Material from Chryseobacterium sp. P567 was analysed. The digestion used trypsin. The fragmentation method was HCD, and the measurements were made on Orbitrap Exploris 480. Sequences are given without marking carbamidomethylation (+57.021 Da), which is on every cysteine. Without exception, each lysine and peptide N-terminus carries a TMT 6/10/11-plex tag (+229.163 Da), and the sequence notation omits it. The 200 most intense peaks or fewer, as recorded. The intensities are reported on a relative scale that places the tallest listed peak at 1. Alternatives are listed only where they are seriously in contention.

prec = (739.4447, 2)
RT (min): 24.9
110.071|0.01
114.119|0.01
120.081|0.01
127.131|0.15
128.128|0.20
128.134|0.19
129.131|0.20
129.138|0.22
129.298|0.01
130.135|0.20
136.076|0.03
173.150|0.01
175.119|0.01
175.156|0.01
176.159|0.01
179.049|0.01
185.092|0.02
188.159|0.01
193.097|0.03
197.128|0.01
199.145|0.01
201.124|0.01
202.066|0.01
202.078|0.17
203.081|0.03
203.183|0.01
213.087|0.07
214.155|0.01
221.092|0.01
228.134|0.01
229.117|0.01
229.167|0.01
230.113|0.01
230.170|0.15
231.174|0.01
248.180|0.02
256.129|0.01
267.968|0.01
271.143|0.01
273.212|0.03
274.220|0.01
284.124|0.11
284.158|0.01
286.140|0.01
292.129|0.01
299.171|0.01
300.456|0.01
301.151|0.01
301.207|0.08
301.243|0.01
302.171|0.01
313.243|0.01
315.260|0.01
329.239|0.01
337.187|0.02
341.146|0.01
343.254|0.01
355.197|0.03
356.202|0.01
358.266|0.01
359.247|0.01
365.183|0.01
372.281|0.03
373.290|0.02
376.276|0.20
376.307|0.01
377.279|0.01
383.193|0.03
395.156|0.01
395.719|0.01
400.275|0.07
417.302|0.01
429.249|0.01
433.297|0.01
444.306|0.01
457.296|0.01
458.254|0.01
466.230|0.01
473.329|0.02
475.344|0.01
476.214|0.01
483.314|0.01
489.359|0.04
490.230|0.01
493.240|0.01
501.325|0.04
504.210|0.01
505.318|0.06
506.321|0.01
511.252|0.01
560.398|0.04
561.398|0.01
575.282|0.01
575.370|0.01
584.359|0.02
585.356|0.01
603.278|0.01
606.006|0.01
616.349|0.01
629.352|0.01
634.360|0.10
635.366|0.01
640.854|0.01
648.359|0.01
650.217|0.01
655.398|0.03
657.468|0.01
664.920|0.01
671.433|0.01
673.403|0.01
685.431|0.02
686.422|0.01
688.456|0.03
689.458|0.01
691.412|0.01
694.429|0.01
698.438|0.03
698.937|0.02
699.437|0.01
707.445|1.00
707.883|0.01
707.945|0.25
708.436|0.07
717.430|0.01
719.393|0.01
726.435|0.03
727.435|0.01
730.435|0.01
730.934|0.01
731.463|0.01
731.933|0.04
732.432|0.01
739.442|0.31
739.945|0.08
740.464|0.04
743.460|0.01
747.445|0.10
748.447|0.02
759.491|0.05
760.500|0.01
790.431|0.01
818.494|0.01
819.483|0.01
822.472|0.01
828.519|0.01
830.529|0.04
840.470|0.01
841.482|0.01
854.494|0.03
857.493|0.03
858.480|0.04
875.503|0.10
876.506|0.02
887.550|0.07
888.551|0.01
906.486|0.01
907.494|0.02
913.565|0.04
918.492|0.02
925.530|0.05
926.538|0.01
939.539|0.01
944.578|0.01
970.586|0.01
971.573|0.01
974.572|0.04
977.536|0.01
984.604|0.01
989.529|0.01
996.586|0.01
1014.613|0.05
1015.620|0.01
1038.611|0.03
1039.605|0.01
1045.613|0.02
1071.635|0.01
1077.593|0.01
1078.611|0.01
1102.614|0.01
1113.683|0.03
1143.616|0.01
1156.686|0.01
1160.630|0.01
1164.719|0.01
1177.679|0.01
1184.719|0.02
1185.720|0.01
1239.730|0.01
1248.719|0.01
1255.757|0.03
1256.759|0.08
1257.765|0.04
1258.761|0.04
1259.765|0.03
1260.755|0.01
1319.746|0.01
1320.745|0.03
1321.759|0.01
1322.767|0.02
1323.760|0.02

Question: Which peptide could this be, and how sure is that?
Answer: AVTM(+15.99)AAQAIK
ID confidence: 0.99

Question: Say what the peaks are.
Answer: 376.276 [y1], 489.359 [y2], 560.398 [y3], 688.456 [y4], 759.491 [y5], 830.529 [y6], 1078.611 [y8], 1177.679 [y9], 301.207 [b1], 400.275 [b2], 501.325 [b3], 648.359 [b4], 719.393 [b5], 790.431 [b6], 918.492 [b7], 989.529 [b8], 1102.614 [b9], 358.266 [y1-H2O], 359.247 [y1-NH3], 671.433 [y4-NH3], 913.565 [y7-CH4SO], 1014.613 [y8-CH4SO], 1113.683 [y9-CH4SO], 483.314 [b3-H2O], 584.359 [b4-CH4SO], 655.398 [b5-CH4SO], 726.435 [b6-CH4SO], 854.494 [b7-CH4SO], 925.530 [b8-CH4SO], 1038.611 [b9-CH4SO], 273.212 [a1], 372.281 [a2], 473.329 [a3], 707.445 [parent-CH4SO²⁺], 730.435 [parent-H2O²⁺], 739.442 [parent²⁺], 230.170 [cleaved tag], 127.131 [tag reporter], 128.128 [tag reporter], 128.134 [tag reporter], 129.131 [tag reporter], 129.138 [tag reporter], 130.135 [tag reporter], 231.174 [cleaved tag 13C], 377.279 [y1 13C], 561.398 [y3 13C], 689.458 [y4 13C], 707.945 [parent-CH4SO²⁺ 13C], 727.435 [b6-CH4SO 13C], 730.934 [parent-H2O²⁺ 13C], 739.945 [parent²⁺ 13C], 760.500 [y5 13C], 926.538 [b8-CH4SO 13C], 1015.620 [y8-CH4SO 13C]

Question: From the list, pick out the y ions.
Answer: y1, y2, y3, y4, y5, y6, y8 and y9.

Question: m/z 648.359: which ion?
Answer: What appears at m/z 648.359 is b4, namely the first 4 residues (AVTM), charge 1+.

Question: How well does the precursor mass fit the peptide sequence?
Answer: The m/z should be 739.4443 in theory, so the error is +0.6 ppm.